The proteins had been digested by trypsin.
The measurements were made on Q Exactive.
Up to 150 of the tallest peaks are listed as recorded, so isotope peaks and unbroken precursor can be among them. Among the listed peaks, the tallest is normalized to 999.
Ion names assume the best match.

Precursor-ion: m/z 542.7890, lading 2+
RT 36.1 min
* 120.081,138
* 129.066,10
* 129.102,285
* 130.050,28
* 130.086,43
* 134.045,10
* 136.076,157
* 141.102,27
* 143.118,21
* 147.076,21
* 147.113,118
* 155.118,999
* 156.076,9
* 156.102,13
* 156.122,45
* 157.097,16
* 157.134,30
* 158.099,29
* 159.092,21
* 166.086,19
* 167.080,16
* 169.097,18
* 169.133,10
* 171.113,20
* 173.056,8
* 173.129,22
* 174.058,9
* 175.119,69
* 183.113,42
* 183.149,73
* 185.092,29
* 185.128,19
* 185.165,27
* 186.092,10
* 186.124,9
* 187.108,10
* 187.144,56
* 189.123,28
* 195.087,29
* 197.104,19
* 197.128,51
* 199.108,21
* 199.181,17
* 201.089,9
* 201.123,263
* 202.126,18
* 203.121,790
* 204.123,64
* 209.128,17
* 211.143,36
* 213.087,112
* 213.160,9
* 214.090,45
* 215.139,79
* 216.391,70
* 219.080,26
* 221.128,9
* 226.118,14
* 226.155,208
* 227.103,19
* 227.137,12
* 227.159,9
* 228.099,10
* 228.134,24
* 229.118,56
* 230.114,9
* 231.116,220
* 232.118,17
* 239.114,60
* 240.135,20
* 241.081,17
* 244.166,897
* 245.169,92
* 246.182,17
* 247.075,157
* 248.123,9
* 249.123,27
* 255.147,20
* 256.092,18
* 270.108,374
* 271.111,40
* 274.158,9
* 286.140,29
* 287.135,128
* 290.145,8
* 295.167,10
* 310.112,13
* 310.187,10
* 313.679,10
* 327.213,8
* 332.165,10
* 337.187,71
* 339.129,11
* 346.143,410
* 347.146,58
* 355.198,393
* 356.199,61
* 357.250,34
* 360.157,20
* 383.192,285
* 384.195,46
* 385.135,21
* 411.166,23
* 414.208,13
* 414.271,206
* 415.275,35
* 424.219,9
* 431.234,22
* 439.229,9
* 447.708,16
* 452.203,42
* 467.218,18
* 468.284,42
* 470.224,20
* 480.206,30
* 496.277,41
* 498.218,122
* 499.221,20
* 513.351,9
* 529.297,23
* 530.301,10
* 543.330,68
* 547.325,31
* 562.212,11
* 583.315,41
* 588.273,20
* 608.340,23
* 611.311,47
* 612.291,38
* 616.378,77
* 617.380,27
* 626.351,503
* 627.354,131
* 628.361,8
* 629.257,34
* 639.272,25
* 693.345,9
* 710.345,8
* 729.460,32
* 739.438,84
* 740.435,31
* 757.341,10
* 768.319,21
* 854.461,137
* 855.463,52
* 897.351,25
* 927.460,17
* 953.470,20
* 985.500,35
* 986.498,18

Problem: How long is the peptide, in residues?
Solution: 10 residues long.

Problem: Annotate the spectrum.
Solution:
m/z 147.113: y1
m/z 244.166: y2
m/z 357.250: y3
m/z 414.271: y4
m/z 529.297: y5
m/z 626.351: y6
m/z 313.679: y6 2+
m/z 739.438: y7
m/z 854.461: y8
m/z 985.500: y9
m/z 231.116: b2
m/z 346.143: b3
m/z 129.102: y1-H2O
m/z 130.086: y1-NH3
m/z 226.155: y2-H2O
m/z 227.137: y2-NH3
m/z 608.340: y6-H2O
m/z 203.121: a2
m/z 270.108: internal-PDG
m/z 286.140: internal-DGL
m/z 360.157: internal-MDI
m/z 383.192: internal-IPDG
m/z 204.123: a2 isotope
m/z 227.159: y2-H2O isotope
m/z 232.118: b2 isotope
m/z 245.169: y2 isotope
m/z 271.111: internal-PDG isotope
m/z 347.146: b3 isotope
m/z 384.195: internal-IPDG isotope
m/z 415.275: y4 isotope
m/z 530.301: y5 isotope
m/z 627.354: y6 isotope
m/z 628.361: y6 2nd isotope
m/z 740.435: y7 isotope
m/z 855.463: y8 isotope
m/z 986.498: y9 isotope

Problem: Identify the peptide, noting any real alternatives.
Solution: VMDIPDGLPK 0.99

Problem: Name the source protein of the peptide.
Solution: CENP-V/GFA domain-containing protein (AA0117_g2728, A0A4V1WST3, Alternaria alternata), residues 162 to 171; the same sequence is also encoded elsewhere (other genes: 1).

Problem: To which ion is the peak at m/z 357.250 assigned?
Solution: You are looking at y3 at m/z 357.250, which corresponds to the last 3 residues (LPK), charge 1+.